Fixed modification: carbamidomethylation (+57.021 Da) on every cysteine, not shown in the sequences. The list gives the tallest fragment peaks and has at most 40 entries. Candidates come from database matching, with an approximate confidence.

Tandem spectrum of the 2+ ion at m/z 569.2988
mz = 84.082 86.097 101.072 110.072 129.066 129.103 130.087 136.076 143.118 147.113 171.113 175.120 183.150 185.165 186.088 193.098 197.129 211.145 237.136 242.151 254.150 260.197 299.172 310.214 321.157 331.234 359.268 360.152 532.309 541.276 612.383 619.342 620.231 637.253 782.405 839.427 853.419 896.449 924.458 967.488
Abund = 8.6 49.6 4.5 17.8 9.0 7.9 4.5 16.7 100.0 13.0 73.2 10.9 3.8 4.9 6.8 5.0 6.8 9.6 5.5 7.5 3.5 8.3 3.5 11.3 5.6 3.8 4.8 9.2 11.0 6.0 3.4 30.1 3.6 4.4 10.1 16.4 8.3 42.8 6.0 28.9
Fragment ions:
84.08 immonium K-NH3
86.10 immonium L/I
101.07 AG-CO internal
129.07 AG internal
129.10 y1-H2O
130.09 y1-NH3
136.08 immonium Y
143.12 a2
147.11 y1
171.11 b2
186.09 NA internal
242.15 b3
260.20 y2
299.17 b4
331.23 y3
360.15 SSNA internal
532.31 y5
619.34 y6
782.41 y7
839.43 y8
896.45 y9
967.49 y10
Match: GLAGGYSSNAIK
Estimated confidence: very strong
Modified residues: none; Elemental formula: C49H80N14O17; Precursor mass error: +0.4 ppm; Explained intensity: 79%; Bonds covered: 9 of 11; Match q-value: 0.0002

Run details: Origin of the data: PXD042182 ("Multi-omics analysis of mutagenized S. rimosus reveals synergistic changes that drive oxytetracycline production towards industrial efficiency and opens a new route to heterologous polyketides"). Species sampled: Streptomyces rimosus subsp. rimosus. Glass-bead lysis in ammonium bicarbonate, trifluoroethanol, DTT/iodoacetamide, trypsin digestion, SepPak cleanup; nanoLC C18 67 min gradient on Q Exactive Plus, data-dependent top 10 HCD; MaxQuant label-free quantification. Conditions of this sample: material: cells. The digest was prepared with trypsin. Peaks come from MaxQuant's processed lists, in which most multiply charged fragments are given as 1+.